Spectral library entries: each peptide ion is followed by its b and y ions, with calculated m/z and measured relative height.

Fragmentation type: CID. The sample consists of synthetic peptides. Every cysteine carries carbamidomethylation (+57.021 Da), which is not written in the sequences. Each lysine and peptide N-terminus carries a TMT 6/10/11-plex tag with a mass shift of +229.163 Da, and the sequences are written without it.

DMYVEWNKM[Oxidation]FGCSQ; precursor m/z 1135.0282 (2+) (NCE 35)
345.20	21	b1
394.14	2	y3
476.24	26	b2
598.23	5	y5
639.30	57	b3
738.37	59	b4
745.26	3	y6
762.90	31	b8++
836.42	23	b9++
867.41	100	b5
897.41	3	y12++
909.95	20	b10++
938.46	15	b11++
962.93	2	y13++
1018.48	28	b12++
1053.49	51	b6
1061.99	39	b13++
1167.53	26	b7
1216.57	25	y8
1402.64	36	y9
1524.79	28	b8
1531.69	26	y10
1630.76	11	y11
1671.83	5	b9
1793.82	5	y12
1818.90	2	b10
1924.86	10	y13

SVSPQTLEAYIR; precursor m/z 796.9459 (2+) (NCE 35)
288.20	3	y2
317.20	31	b1
416.27	33	b2
433.24	1	y7++
451.27	5	y3
503.30	67	b3
522.30	78	y4
545.80	4	y9++
589.31	2	y10++
600.36	2	b4
638.85	1	y11++
651.35	11	y5
728.41	20	b5
764.43	18	y6
829.46	18	b6
865.48	12	y7
942.55	15	b7
993.54	5	y8
1071.59	70	b8
1090.59	100	y9
1142.63	24	b9
1177.62	75	y10
1276.69	29	y11
1305.69	22	b10
1418.77	24	b11

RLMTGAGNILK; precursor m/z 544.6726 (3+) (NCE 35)
301.73	3	y3++
315.70	2	b3++
366.23	2	b4++
376.28	53	y1
386.27	4	b1
394.74	4	b5++
422.78	1	y6++
430.25	5	b6++
451.29	2	y7++
458.77	14	b7++
489.36	100	y2
499.36	5	b2
501.81	13	y8++
515.79	67	b8++
572.33	60	b9++
602.44	14	y3
628.87	28	b10++
630.40	8	b3
716.49	5	y4
731.44	5	b4
773.51	5	y5
788.47	2	b5
844.55	1	y6
859.50	4	b6
901.57	2	y7
916.52	4	b7
1030.57	13	b8
1143.65	2	b9

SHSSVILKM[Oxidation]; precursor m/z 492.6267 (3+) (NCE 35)
166.05	9	y1
262.16	4	y2++
271.15	4	b3++
314.67	12	b4++
318.70	14	y3++
364.20	64	b5++
375.24	21	y4++
420.74	100	b6++
424.78	4	y5++
454.26	7	b2
468.29	4	y6++
477.28	68	b7++
511.81	2	y7++
523.31	66	y2
541.29	4	b3
628.33	5	b4
636.40	54	y3
655.91	48	b8++
727.39	20	b5
749.48	16	y4
840.48	9	b6
848.55	2	y5

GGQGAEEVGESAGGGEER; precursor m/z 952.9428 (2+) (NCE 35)
287.19	4	b1
304.16	17	y2
344.21	7	b2
433.20	1	y3
472.27	18	b3
490.23	3	y4
529.29	17	b4
547.25	7	y5
600.33	23	b5
604.27	16	y6
675.31	14	y7
729.37	54	b6
762.34	81	y8
809.85	2	y17++
858.42	100	b7
891.38	9	y9
957.48	14	b8
1014.51	16	b9
1047.47	54	y11
1143.55	61	b10
1176.51	39	y12
1230.58	16	b11
1301.62	15	b12
1305.56	16	y13
1358.64	8	b13
1376.59	8	y14
1415.66	8	b14
1433.61	21	y15
1472.68	3	b15
1561.67	1	y16
1601.72	24	b16
1618.69	7	y17
1730.77	18	b17

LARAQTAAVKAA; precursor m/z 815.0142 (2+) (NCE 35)
471.29	2	b7++
506.81	1	b8++
518.35	17	y3
556.34	2	b9++
570.39	3	b3
617.42	10	y4
641.43	5	b4
643.89	2	y11++
688.46	9	y5
734.97	100	b10++
759.49	7	y6
769.49	11	b5
770.49	62	b11++
860.54	7	y7
870.54	3	b6
941.57	3	b7
988.60	4	y8
1012.61	8	b8
1059.64	6	y9
1111.68	14	b9

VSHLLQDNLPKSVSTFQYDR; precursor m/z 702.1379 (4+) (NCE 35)
277.17	5	b3++
329.24	2	b1
333.71	9	b4++
390.25	8	b5++
416.27	4	b2
453.21	2	y3
454.28	10	b6++
508.25	1	y8++
511.80	12	b7++
519.61	1	y11+++
551.76	1	y9++
553.33	19	b3
557.31	2	y12+++
568.82	19	b8++
581.27	4	y4
595.32	1	y13+++
597.69	4	b12+++
625.36	26	b9++
630.71	6	b13+++
633.67	1	y14+++
659.72	5	b14+++
666.41	14	b4
676.35	5	y15+++
693.41	4	b15+++
714.05	1	y16+++
728.34	3	y5
730.39	3	y10++
751.74	2	y17+++
779.50	100	b5
785.11	6	b17+++
826.44	1	y19+++
829.38	3	y6
835.46	10	y12++
839.47	1	b18+++
852.51	2	b11++
877.81	8	b19+++
892.48	22	y13++
896.03	1	b12++
907.56	2	b6
916.42	13	y7
945.56	1	b13++
949.99	24	y14++
989.08	1	b14++
1014.02	32	y15++
1015.48	11	y8
1022.58	1	b7
1070.57	10	y16++
1102.52	2	y9
1249.71	2	b9

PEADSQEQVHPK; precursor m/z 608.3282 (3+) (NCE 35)
237.17	2	y2++
305.70	11	y3++
355.23	2	y4++
376.28	14	y1
419.26	2	y5++
456.27	6	b2
473.33	100	y2
483.78	2	y6++
527.30	3	b3
547.81	1	y7++
591.33	14	y8++
642.33	16	b4
648.84	3	y9++
675.83	34	b10++
684.36	5	y10++
709.46	4	y4
724.35	3	b11++
729.36	5	b5
837.51	1	y5
857.42	12	b6
986.46	8	b7
1114.52	8	b8
1213.59	21	b9

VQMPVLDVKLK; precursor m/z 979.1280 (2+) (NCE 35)
329.24	17	b1
376.28	10	y1
457.30	61	b2
489.36	10	y2
530.86	2	y5++
587.40	5	y6++
588.34	47	b3
685.39	20	b4
734.95	19	b9++
750.98	12	y9++
784.46	15	b5
791.49	19	b10++
815.01	9	y10++
846.62	23	y3
897.54	14	b6
945.69	100	y4
1012.57	73	b7
1060.71	23	y5
1111.64	8	b8
1173.80	17	y6
1272.87	5	y7
1369.92	98	y8
1468.90	8	b9
1500.96	19	y9
1581.98	7	b10
1629.02	12	y10